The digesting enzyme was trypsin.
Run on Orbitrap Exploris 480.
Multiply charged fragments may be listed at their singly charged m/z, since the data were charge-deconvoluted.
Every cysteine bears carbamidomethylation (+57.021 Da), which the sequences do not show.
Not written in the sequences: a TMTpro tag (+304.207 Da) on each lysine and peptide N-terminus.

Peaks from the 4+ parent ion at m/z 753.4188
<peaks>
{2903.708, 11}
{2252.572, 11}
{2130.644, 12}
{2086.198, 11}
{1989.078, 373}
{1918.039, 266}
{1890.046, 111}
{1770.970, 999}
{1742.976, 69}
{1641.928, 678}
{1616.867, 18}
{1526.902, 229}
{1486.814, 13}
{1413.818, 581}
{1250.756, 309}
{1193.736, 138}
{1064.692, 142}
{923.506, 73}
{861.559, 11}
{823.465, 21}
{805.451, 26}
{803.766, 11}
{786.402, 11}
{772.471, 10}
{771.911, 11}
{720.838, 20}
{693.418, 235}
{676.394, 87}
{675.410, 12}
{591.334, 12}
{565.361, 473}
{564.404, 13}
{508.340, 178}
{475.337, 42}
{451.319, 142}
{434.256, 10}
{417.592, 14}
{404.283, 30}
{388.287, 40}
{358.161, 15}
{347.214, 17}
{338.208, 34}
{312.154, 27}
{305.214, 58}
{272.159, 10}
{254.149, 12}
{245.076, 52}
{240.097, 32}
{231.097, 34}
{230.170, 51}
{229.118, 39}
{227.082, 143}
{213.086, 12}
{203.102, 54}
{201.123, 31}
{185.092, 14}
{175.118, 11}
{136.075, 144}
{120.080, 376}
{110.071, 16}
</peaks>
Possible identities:
1. VLKDEGYIDEFAVTEQGGK (firm)
Modifications: only the fixed ones
Formula: C117[13C]21H219N25[15N]6O42
Precursor error: -0.7 ppm
Intensity explained: 91%
Bonds covered: 16 of 18
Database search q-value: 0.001
Precursor neutral mass: 3009.646 Da
Assignments: y1 451.319, y2 508.340, y3 565.361, y4 693.418, y4(2+) 347.214, y6 923.506, b1 404.283, b3(2+) 475.337, b4 1064.692, b5 1193.736, b6 1250.756, b7 1413.818, b8 1526.902, b9 1641.928, b10 1770.970, b11 1918.039, b12 1989.078, y4-H2O 675.410, y4-NH3 676.394, a10 1742.976, a11 1890.046, int. VT 201.123, int. TE-CO 203.102, int. TE-H2O 213.086, int. ID 229.118, int. TE 231.097, int. DE 245.076, int. AVT-H2O 254.149, int. AVT 272.159, int. IDE 358.161, imm. F 120.080, imm. Y 136.075, intact tag 305.214